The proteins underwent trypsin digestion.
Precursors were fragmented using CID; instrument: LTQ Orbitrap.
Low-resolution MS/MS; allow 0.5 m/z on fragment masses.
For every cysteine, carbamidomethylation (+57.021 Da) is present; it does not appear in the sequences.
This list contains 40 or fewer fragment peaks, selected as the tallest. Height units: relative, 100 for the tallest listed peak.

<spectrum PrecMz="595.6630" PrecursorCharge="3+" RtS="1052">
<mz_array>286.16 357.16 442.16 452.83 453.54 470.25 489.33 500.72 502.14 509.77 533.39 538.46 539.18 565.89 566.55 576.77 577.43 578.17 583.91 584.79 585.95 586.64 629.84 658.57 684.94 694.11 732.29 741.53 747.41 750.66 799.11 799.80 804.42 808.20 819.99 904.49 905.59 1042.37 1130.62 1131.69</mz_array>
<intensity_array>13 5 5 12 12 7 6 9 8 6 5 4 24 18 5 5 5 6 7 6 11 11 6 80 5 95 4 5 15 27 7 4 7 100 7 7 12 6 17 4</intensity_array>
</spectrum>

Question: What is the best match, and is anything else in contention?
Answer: GIDLAGKPASKEETIQK
Posterior probability: 99%

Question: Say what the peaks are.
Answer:
489.33	y4
747.41	y6
1130.62	y10
565.89	y10^2
629.84	y11^2
658.57	y12^2
694.11	y13^2
750.66	y14^2
500.72	y14^3
808.20	y15^2
539.18	y15^3
286.16	b3
470.25	b5
819.99	b16^2
684.94	y13-18^2
741.53	y14-18^2
799.11	y15-18^2
1131.69	y10 13C

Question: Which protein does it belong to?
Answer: Fructose-specific PTS transporter subunit EIIC (LNN31_01690, A0ABY6HIB0, Acetobacterium wieringae), residues 11 to 27; number of other genes with the same peptide: 1.

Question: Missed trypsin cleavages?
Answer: Uncut after K11; total 1.